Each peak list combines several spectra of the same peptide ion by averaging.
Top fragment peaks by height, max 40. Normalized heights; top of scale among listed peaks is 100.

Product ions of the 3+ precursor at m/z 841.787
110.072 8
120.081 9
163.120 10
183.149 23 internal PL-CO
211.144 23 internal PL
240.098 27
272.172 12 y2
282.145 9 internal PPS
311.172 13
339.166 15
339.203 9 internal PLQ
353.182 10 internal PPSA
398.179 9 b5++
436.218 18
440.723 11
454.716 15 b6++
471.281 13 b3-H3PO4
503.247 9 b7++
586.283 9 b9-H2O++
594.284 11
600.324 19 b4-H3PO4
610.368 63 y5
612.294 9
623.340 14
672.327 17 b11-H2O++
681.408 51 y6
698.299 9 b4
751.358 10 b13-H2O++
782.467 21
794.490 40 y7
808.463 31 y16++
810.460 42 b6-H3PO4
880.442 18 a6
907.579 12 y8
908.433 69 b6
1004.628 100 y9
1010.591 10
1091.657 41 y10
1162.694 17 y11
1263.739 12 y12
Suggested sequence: [iTRAQ4plex]-TRS[Phospho]EPLPPSATASPLLAPLQPR [80%]; else [iTRAQ4plex]-T[Phospho]RSEPLPPSATASPLLAPLQPR [15%]
Taxon: Mus musculus

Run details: Organism of origin: Mus musculus. The method of fragmentation was HCD.